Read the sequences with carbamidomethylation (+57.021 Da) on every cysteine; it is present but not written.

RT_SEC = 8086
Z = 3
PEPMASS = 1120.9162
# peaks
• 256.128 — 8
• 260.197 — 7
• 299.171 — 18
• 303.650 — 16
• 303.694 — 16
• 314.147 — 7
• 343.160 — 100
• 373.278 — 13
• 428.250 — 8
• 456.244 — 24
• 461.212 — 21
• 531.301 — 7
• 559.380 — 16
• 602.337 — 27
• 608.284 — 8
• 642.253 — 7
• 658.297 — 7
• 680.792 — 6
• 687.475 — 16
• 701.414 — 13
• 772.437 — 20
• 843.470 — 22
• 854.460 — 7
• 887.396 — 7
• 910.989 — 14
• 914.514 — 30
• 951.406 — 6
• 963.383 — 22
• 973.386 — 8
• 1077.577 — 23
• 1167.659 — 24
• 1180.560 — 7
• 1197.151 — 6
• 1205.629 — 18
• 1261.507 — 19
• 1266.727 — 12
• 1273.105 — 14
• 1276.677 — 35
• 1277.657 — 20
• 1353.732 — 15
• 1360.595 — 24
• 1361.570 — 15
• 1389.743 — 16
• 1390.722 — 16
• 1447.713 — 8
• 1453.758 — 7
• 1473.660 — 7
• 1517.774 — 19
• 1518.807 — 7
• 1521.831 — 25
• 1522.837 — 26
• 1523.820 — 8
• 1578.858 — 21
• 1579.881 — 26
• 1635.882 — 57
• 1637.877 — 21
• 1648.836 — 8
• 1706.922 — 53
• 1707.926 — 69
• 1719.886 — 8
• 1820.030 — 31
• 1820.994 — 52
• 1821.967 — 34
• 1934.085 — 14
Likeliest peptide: DINLSDYFFQNAIIAGGPASVTTYDKSVLLK
Conf.: firm
Runners-up: none found
Modified residues: none
Chemical formula: C154H238N36O48
Theoretical neutral mass: 3359.7289 Da
Precursor mass error: -0.6 ppm
Cleavages seen: 15 of 30
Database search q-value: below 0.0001
Protein's organism: Streptococcus mutans
Ions assigned:
internal-PAS	256.128
y(2)	260.197
internal-NAI	299.171
internal-QNA	314.147
b(3)	343.160
y(3)	373.278
a(4)	428.250
b(4)	456.244
internal-FQNA	461.212
y(5)	559.380
b(6)	658.297
y(6)	687.475
b(8)-17	951.406
y(10)	1167.659
y(23)^2	1197.151
y(11)	1266.727
y(14)	1521.831
y(14) 13C	1522.837
y(15)	1578.858
y(16)	1635.882
y(17)	1706.922
y(17) 13C	1707.926
y(18)	1820.030

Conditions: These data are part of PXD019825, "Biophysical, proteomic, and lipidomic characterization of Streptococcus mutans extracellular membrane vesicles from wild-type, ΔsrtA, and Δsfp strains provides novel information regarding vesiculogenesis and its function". Biological source: Streptococcus mutans serotype C. Experimental condition: material: cytoplasmic membrane; medium: Terleckyj defined medium; genotype: wild type. Digestion enzyme: trypsin. Data acquired on Q Exactive HF.